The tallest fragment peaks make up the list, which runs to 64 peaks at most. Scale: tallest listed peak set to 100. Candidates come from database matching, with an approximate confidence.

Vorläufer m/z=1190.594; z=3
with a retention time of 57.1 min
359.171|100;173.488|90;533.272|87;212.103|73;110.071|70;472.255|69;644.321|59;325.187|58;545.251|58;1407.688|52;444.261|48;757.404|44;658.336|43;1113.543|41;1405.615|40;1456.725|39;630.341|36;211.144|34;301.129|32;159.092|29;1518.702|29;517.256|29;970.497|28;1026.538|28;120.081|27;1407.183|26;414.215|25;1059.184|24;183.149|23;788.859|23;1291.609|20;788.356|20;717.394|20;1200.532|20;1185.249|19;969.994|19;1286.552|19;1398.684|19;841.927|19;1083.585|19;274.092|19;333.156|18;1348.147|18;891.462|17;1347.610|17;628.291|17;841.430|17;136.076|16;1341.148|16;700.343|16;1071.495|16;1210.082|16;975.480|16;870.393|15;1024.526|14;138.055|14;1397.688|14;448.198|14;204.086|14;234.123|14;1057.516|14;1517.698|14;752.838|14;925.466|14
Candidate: IPNFWVTTFVNHPQVSALLGEEDEEALHYLT
ID confidence: strong
Modifications: none
Molecular formula: C165H241N39O50
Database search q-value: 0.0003
Source protein: Protein SET (SET, Q01105)
Protein's organism: Homo sapiens
Termini: one end was not made by the enzyme
Explained peaks:
| m/z | ion |
|---|---|
| 110.071 | immonium H |
| 120.081 | immonium F |
| 136.076 | immonium Y |
| 159.092 | immonium W |
| 183.149 | a2 |
| 211.144 | b2 |
| 212.103 | internal PN |
| 301.129 | internal HY |
| 325.187 | b3 |
| 359.171 | internal PNF |
| 414.215 | internal LHY |
| 444.261 | a4 |
| 448.198 | internal NFW |
| 472.255 | b4 |
| 533.272 | y4 |
| 545.251 | internal PNFW |
| 630.341 | a5 |
| 644.321 | internal PNFWV |
| 658.336 | b5 |
| 717.394 | y6 |
| 757.404 | b6 |
| 841.430 | b14²⁺ |
| 841.927 | b14²⁺ M+1 |
| 925.466 | b16-H2O²⁺ |
| 969.994 | b17²⁺ |
| 970.497 | b17²⁺ M+1 |
| 975.480 | y8 |
| 1026.538 | b18²⁺ |
| 1057.516 | y19²⁺ |
| 1348.147 | y24-NH3²⁺ |
| 1398.684 | y25-NH3²⁺ |
| 1405.615 | y12 |
| 1407.183 | y25²⁺ |
| 1407.688 | y25²⁺ M+1 |
| 1456.725 | b12 |
| 1518.702 | y13 |

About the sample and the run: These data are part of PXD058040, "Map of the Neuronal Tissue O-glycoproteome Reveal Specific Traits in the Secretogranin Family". The biological material was derived from Homo sapiens. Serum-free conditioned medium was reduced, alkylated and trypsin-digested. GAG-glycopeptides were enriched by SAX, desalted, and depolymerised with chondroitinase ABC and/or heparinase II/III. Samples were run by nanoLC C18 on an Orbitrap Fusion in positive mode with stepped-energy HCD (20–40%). The sample: strain: SH-SY5Y; material: conditioned culture medium (secretome); genotype: wild type; medium: serum-free RPMI. The enzyme used for digestion was trypsin. Data were collected with HCD fragmentation on Orbitrap Fusion.